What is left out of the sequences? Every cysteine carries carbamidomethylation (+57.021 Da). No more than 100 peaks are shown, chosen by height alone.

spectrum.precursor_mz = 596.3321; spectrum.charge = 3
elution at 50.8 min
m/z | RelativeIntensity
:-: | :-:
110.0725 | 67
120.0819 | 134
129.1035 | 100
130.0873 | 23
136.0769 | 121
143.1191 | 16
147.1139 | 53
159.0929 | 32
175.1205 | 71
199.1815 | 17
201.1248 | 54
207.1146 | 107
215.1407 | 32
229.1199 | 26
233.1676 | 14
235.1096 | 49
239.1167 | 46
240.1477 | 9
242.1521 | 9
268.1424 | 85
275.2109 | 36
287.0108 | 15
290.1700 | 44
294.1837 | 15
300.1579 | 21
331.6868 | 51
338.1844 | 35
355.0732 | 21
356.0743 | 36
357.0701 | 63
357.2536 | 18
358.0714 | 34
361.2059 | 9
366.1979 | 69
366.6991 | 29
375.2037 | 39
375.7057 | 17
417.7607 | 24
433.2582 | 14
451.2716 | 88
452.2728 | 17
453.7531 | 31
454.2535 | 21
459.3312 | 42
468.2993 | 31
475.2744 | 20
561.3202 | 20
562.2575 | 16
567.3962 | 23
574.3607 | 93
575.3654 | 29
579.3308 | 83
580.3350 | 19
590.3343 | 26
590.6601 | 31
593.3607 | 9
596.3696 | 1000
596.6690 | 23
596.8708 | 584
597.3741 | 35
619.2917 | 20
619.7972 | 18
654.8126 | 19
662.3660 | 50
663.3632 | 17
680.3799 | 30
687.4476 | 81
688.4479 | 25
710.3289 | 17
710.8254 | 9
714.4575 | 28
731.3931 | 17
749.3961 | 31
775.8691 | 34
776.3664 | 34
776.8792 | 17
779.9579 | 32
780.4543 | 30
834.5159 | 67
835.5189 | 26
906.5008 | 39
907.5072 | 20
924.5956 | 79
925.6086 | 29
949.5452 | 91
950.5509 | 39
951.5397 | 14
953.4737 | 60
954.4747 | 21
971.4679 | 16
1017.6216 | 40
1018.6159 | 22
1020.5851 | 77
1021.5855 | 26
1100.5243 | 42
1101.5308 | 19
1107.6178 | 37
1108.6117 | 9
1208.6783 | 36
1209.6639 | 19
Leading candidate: HTVLQTSADFIDALKK
Est. probability: 99%
Chemical formula: C80H131N21O25; Precursor mass error: +6.7 ppm; Explained intensity: 38%; Bond coverage: 13 of 15; Protein match: NPC intracellular cholesterol transporter 1 (NPC1, O15118); Protein's organism: Homo sapiens; Neutral mass: 1785.974 Da; Order not fixed by the main ion series: H1-T2, A13-L14
Fragment ions: 110.0725: immonium H; 120.0819: immonium F; 129.1035: y(1)-H2O; 130.0873: y(1)-NH3; 147.1139: y(1); 201.1248: internal-TV; 229.1199: internal-ID; 239.1167: b(2); 242.1521: internal-LQ; 275.2109: y(2); 290.1700: b(5)²⁺; 300.1579: internal-IDA; 331.6868: b(6)-H2O²⁺; 338.1844: b(3); 375.2037: b(7)-H2O²⁺; 375.7057: b(7)-H2O²⁺+i; 417.7607: y(7)²⁺; 433.2582: b(4)-H2O; 451.2716: b(4); 452.2728: b(4)+i; 459.3312: y(4); 475.2744: y(8)²⁺; 561.3202: b(5)-H2O; 574.3607: y(5); 575.3654: y(5)+i; 579.3308: b(5); 580.3350: b(5)+i; 590.3343: p-H2O³⁺; 590.6601: p-NH3³⁺; 662.3660: b(6)-H2O; 663.3632: b(6)-H2O+i; 680.3799: b(6); 687.4476: y(6); 688.4479: y(6)+i; 749.3961: b(7)-H2O; 834.5159: y(7); 835.5189: y(7)+i; 949.5452: y(8); 950.5509: y(8)+i; 953.4737: b(9); 954.4747: b(9)+i; 1020.5851: y(9); 1021.5855: y(9)+i; 1107.6178: y(10); 1108.6117: y(10)+i; 1208.6783: y(11)

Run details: Derived from Homo sapiens. The fragments were produced by HCD.